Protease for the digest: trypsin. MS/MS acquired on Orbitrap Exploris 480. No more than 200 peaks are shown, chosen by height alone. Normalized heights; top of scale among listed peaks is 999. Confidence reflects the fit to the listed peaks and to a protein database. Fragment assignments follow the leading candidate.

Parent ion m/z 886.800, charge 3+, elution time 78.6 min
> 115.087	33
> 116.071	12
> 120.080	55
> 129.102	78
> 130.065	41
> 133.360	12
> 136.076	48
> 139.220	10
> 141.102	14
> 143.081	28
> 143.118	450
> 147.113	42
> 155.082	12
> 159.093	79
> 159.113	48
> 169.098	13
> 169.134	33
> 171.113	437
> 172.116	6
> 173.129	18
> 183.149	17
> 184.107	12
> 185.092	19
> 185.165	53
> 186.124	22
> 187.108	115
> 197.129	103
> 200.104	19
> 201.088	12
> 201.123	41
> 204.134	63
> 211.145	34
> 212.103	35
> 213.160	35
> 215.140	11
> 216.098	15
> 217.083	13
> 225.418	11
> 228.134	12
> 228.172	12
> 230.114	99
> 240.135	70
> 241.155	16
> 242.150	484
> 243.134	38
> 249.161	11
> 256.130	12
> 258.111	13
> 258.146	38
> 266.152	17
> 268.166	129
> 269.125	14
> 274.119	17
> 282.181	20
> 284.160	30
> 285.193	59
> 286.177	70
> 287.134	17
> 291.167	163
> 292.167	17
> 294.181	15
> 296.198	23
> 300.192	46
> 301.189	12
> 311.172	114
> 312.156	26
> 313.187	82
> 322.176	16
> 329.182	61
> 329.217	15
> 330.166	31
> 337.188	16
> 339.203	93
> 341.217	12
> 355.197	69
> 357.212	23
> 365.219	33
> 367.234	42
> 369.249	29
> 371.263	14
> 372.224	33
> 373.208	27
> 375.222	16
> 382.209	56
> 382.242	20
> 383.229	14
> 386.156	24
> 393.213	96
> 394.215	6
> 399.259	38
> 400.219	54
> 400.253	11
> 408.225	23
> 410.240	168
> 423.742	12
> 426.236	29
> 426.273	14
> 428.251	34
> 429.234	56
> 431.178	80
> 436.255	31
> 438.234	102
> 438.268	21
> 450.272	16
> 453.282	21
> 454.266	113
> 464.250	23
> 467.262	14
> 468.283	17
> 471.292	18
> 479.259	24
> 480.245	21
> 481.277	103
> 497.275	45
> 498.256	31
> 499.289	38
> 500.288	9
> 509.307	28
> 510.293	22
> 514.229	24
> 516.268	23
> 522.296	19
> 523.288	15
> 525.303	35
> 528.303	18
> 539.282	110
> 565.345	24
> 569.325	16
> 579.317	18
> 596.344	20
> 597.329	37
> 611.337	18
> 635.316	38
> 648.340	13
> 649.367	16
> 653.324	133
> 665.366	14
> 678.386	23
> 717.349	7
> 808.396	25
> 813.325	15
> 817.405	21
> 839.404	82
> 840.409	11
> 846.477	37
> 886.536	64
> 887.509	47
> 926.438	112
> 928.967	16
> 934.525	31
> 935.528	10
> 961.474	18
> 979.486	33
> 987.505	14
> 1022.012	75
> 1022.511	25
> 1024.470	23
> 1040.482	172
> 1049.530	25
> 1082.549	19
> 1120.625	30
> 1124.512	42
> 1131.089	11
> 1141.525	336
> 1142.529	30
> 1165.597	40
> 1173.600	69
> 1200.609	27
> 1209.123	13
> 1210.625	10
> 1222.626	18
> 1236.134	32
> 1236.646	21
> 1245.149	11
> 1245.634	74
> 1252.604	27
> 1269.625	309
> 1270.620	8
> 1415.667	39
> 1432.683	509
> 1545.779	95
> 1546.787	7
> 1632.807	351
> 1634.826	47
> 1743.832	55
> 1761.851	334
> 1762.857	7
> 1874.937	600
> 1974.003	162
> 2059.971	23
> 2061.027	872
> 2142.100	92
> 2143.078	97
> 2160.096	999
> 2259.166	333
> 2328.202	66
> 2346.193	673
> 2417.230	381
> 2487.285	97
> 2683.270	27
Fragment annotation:
147.113: y1+
204.134: y2+
291.167: y3+
438.234: y4+
539.282: y5+
653.324: y6+
839.404: y7+
926.438: y8+
1040.482: y9+
1141.525: y10+
1269.625: y11+
635.316: y11++
1432.683: y12+
1545.779: y13+
1632.807: y14+
1761.851: y15+
1874.937: y16+
1974.003: y17+
987.505: y17++
2061.027: y18+
2160.096: y19+
2259.166: y20+
2346.193: y21+
1173.600: y21++
2417.230: y22+
1209.123: y22++
171.113: b2+
242.150: b3+
313.187: b4+
400.219: b5+
499.289: b6+
129.102: y1-H2O+
186.124: y2-H2O+
187.108: y2-NH3+
1124.512: y10-NH3+
1252.604: y11-NH3+
1415.667: y12-NH3+
808.396: y14-NH3++
1743.832: y15-H2O+
928.967: y16-H2O++
1022.012: y18-H2O++
2142.100: y19-H2O+
2328.202: y21-H2O+
1200.609: y22-NH3++
1236.134: y23-NH3++
382.209: b5-H2O+
481.277: b6-H2O+
143.118: a2+
285.193: a4+
372.224: a5+
471.292: a6+
115.087: AA-CO internal
143.081: AA internal
173.129: SI-CO internal
185.165: VL-CO internal
201.123: SI internal
212.103: AAS-H2O internal
213.160: VL internal
215.140: LE-CO internal
216.098: TN internal
217.083: ES internal
230.114: AAS internal
240.135: ASV-H2O internal
243.134: LE internal
258.146: ASV internal
268.166: SVV-H2O internal
274.119: SW internal
282.181: SVL-H2O internal
286.177: SVV internal
292.167: YK internal
300.192: SVL internal
312.156: LES-H2O internal
329.182: AASV internal
330.166: LES internal
357.212: ASVV internal
373.208: SVVS internal
393.213: YKT internal
399.259: VSVL internal
429.234: SVLE internal
120.080: immonium F
136.076: immonium Y
159.093: immonium W
172.116: b2+ 13C
394.215: YKT internal 13C
500.288: b6+ 13C
840.409: y7+ 13C
1022.511: y18-H2O++ 13C
1142.529: y10+ 13C
1236.646: y23-NH3++ 13C
1270.620: y11+ 13C
1546.787: y13+ 13C
1762.857: y15+ 13C
Suggested sequence: GLAASVVSVLESIYKTNSWNTFSGK, probability 0.98
Mods: none
Formula: C120H188N30O38
Calculated monoisotopic mass: 2657.3701 Da
Order not fixed by the main ion series: G1-L2